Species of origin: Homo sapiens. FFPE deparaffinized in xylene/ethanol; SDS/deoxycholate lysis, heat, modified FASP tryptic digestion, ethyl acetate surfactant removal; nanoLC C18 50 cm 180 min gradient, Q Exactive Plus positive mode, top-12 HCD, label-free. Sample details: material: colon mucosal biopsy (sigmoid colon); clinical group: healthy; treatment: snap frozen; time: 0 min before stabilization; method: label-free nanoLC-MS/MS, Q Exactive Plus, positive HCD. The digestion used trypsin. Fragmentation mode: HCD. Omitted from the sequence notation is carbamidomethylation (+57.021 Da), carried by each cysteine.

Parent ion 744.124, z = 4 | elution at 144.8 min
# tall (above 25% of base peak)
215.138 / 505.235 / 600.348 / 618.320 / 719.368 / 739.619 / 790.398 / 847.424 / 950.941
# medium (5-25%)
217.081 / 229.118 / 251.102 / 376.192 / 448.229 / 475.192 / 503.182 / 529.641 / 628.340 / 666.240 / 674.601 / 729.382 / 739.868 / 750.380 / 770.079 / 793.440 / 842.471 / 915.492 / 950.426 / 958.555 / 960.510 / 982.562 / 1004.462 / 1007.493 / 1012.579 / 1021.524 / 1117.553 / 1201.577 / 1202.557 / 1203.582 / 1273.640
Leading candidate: DYSHYYTTIQDLRDKILGATIENSR at M+1 (prob. 60%) / DYSHYYTTIQ(+0.98)DLRDKILGATIENSR (prob. 30%)
Deamidation and a 13C precursor both add about 1 Da.
Protein: Keratin, type I cytoskeletal 19 (KRT19, P08727)
Location: 126-150
Measured neutral mass: 2972.467 Da (M+1 peak)
Interpreted peaks under the best match:
215.138,int. TI
229.118,int. DL
251.102,a2
376.192,y3
475.192,a4
503.182,b4
505.235,y4
618.320,y5
666.240,b5
719.368,y6
739.619,precursor-NH3++++
739.868,precursor-NH3++++ 13C
790.398,y7
793.440,y14++
847.424,y8
960.510,y9